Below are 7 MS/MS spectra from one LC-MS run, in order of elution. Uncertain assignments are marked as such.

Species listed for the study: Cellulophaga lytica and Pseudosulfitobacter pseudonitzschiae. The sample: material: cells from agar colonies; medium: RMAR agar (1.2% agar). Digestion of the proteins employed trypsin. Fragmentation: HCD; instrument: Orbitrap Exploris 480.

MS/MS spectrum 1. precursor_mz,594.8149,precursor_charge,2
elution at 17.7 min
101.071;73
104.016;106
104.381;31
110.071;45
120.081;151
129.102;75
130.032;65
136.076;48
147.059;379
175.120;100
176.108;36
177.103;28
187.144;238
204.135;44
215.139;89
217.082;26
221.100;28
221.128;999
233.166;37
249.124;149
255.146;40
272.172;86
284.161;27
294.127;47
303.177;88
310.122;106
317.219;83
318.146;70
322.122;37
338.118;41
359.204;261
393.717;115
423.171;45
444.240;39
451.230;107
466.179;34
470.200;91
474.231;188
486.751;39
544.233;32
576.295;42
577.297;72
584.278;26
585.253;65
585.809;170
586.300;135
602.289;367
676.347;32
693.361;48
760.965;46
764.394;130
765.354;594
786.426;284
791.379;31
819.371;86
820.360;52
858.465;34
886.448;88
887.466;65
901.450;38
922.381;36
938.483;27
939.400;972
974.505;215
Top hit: QIRDIMEQR - 0.90
Peak identities: 175.120 [y1], 303.177 [y2], 676.347 [y5], 791.379 [y6], 474.231 [y7^2], 886.448 [b7], 101.071 [a1], 585.809 [prec-H2O^2], 586.300 [prec-NH3^2]
Probably mixed in: SEAHAELFER (2+, m/z 594.79): 217.082 [b2], 451.230 [y3], 693.361 [y5], 764.394 [y6], 901.450 [y7]

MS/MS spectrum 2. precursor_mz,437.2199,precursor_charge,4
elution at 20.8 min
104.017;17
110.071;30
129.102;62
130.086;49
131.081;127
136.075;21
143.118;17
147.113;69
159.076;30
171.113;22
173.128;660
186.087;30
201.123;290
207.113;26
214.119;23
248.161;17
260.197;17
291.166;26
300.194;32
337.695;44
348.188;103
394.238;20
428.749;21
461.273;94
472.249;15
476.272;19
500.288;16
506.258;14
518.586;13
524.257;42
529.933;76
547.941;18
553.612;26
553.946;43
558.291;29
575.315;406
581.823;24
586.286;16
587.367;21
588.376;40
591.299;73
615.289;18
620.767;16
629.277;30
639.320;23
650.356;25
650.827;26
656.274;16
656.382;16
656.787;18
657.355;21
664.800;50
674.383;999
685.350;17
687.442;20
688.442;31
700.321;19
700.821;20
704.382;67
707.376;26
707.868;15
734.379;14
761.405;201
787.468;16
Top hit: SAC[+71.0371]NHYFDRLHALK - 0.90
Peak identities: 147.113 [y1], 260.197 [y2], 500.288 [y8^2], 581.823 [y9^2], 650.356 [y10^2], 707.376 [y11^2], 529.933 [y12^3], 553.612 [y13^3], 159.076 [b2], 129.102 [y1-H2O], 130.086 [y1-NH3], 131.081 [a2], 110.071 [imm H], 136.075 [imm Y], 553.946 [y13^3 isotope]

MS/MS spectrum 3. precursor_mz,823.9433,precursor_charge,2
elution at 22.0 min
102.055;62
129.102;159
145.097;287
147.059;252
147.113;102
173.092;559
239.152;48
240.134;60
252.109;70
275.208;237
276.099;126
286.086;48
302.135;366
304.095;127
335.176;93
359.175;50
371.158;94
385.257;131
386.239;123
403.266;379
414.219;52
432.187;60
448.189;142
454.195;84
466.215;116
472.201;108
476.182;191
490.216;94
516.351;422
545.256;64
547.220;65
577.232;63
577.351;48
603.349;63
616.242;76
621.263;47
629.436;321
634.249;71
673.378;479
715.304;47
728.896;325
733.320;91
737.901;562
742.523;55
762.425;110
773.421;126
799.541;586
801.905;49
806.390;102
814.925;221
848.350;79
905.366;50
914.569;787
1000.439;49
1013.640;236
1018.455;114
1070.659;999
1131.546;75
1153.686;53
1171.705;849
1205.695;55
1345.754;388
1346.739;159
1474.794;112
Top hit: TAEC[+71.0371]TGVDGIIIQKK - 0.90
Peak identities: 147.113 [y1], 275.208 [y2], 403.266 [y3], 516.351 [y4], 629.436 [y5], 742.523 [y6], 799.541 [y7], 914.569 [y8], 1013.640 [y9], 1070.659 [y10], 1171.705 [y11], 1345.754 [y12], 673.378 [y12^2], 1474.794 [y13], 737.901 [y13^2], 773.421 [y14^2], 173.092 [b2], 302.135 [b3], 476.182 [b4], 577.232 [b5], 634.249 [b6], 733.320 [b7], 848.350 [b8], 905.366 [b9], 1018.455 [b10], 1131.546 [b11], 129.102 [y1-H2O], 385.257 [y3-H2O], 386.239 [y3-NH3], 1153.686 [y11-H2O], 577.351 [y11-H2O^2], 728.896 [y13-H2O^2], 616.242 [b6-H2O], 715.304 [b7-H2O], 1000.439 [b10-H2O], 145.097 [a2], 448.189 [a4], 276.099 [C[+71.0371]T internal], 286.086 [EC[+71.0371]-H2O internal], 304.095 [EC[+71.0371] internal], 102.055 [imm E]

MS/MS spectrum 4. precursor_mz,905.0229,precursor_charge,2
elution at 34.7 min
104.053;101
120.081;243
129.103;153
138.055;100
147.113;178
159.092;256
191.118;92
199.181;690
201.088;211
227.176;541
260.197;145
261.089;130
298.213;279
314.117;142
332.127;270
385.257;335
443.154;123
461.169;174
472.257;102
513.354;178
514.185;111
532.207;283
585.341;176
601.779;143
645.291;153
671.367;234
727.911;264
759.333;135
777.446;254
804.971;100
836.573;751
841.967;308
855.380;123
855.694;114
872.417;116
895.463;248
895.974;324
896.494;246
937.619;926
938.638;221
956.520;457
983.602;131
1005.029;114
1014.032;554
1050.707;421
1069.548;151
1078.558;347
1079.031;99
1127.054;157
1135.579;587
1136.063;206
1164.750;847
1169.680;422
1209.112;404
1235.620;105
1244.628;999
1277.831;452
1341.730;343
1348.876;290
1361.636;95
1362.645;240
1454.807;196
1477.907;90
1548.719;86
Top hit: EAMEALNITPIIKPIR - 0.99
Peak identities: 385.257 [y3], 513.354 [y4], 836.573 [y7], 937.619 [y8], 1050.707 [y9], 1164.750 [y10], 1277.831 [y11], 1348.876 [y12], 1477.907 [y13], 804.971 [y14^2], 201.088 [b2], 332.127 [b3], 461.169 [b4], 532.207 [b5], 645.291 [b6], 759.333 [b7], 872.417 [b8], 314.117 [b3-H2O], 443.154 [b4-H2O], 855.380 [b8-NH3], 896.494 [prec-NH3^2], 104.053 [imm M]
Probably mixed in: LIAFNEDTQEVIGDWGPRPSKLTK (3+, m/z 905.48): 147.113 [y1], 227.176 [b2], 298.213 [b3], 983.602 [y9], 1169.680 [y10], 1341.730 [y12], 1454.807 [y13]

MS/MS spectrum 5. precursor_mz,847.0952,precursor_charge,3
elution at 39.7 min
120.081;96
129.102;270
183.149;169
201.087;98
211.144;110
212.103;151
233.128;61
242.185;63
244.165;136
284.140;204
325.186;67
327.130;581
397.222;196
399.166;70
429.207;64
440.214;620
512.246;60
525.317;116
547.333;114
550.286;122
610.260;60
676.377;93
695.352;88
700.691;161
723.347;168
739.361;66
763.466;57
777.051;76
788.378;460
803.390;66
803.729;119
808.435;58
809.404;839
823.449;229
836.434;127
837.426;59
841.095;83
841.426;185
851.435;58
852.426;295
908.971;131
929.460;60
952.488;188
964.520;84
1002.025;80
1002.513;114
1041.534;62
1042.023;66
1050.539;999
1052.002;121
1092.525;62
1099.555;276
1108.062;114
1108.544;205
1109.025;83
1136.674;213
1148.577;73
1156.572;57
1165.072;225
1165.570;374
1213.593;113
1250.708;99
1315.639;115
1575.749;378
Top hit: LPNDPWLKPYTDFEFERFPK - 0.99
Peak identities: 244.165 [y2], 547.333 [y4], 676.377 [y5], 823.449 [y6], 952.488 [y7], 1099.555 [y8], 550.286 [y8^2], 1315.639 [y10], 1575.749 [y12], 788.378 [y12^2], 852.426 [y13^2], 908.971 [y14^2], 1002.025 [y15^2], 1050.539 [y16^2], 1108.062 [y17^2], 1165.072 [y18^2], 777.051 [y18^3], 1213.593 [y19^2], 809.404 [y19^3], 211.144 [b2], 325.186 [b3], 440.214 [b4], 723.347 [b6], 836.434 [b7], 964.520 [b8], 1148.577 [b18^2], 129.102 [y1-H2O], 1041.534 [y16-H2O^2], 1042.023 [y16-NH3^2], 1156.572 [y18-NH3^2], 183.149 [a2], 695.352 [a6], 808.435 [a7], 841.095 [prec-H2O^3], 841.426 [prec-NH3^3], 212.103 [PN internal], 242.185 [LK internal], 284.140 [PW internal], 327.130 [PND internal], 397.222 [PWL internal], 399.166 [DPW internal], 525.317 [PWLK internal], 610.260 [PNDPW internal], 120.081 [imm F], 1165.570 [y18^2 isotope]

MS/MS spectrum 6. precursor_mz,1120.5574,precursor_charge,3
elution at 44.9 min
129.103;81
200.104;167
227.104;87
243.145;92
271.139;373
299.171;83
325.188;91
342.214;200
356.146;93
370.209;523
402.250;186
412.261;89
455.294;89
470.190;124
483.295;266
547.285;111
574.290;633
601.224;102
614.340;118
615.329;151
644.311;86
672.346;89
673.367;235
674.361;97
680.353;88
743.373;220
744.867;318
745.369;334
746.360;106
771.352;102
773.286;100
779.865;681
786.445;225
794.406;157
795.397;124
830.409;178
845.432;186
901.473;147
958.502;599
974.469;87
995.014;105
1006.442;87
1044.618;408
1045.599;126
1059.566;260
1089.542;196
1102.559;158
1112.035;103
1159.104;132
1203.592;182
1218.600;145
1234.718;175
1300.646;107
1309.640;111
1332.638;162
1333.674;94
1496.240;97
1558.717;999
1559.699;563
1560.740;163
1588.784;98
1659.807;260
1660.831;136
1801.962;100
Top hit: AAGAVIMEPIMKM[Oxidation]EVLTPEENMGDIVGDLNR - 0.65; AAGAVIMEPIM[Oxidation]KMEVLTPEENMGDIVGDLNR - 0.35
Peak identities for the leading candidate: 402.250 [y3], 574.290 [y5], 673.367 [y6], 786.445 [y7], 901.473 [y8], 958.502 [y9], 1089.542 [y10], 1203.592 [y11], 1332.638 [y12], 1558.717 [y14], 779.865 [y14^2], 200.104 [b3], 271.139 [b4], 370.209 [b5], 483.295 [b6], 614.340 [b7], 743.373 [b8], 680.353 [b13^2], 744.867 [b14^2], 794.406 [b15^2], 1801.962 [b17], 771.352 [y14-NH3^2], 1300.646 [y23-NH3^2], 243.145 [a4], 342.214 [a5], 227.104 [EP internal], 299.171 [AGAV internal], 356.146 [PEE internal], 470.190 [PEEN internal], 746.360 [PIMKM[Oxidation]E internal], 745.369 [b14^2 isotope]

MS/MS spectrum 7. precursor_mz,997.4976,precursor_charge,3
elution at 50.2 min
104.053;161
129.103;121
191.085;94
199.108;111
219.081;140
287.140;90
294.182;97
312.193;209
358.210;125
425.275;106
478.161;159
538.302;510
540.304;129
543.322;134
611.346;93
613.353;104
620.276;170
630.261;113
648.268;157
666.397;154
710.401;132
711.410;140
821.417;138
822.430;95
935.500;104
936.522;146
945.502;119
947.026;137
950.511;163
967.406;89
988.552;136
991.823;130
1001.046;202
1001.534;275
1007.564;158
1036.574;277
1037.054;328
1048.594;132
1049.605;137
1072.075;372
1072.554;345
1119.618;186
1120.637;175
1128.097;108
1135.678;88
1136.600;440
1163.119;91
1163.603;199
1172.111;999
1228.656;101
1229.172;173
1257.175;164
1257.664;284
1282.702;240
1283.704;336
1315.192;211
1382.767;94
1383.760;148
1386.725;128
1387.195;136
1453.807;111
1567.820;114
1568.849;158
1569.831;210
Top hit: MSGSDGIAEAATFIENNFKANGVKPFFK - 0.99
Peak identities: 294.182 [y2], 538.302 [y4], 666.397 [y5], 936.522 [y8], 1007.564 [y9], 1135.678 [y10], 950.511 [y16^2], 1001.046 [y17^2], 1072.075 [y19^2], 1136.600 [y20^2], 1172.111 [y21^2], 1228.656 [y22^2], 1257.175 [y23^2], 1386.725 [y26^2], 219.081 [b2], 478.161 [b5], 648.268 [b7], 129.103 [y1-H2O], 1128.097 [y20-NH3^2], 1163.119 [y21-H2O^2], 1163.603 [y21-NH3^2], 630.261 [b7-H2O], 191.085 [a2], 620.276 [a7], 991.823 [prec-NH3^3], 104.053 [imm M]
Probably mixed in: TPIIDAVYAILYDGKNPK (2+, m/z 996.05): 199.108 [b2], 312.193 [b3], 358.210 [y3], 425.275 [b4], 540.304 [b5], 611.346 [b6], 821.417 [y7]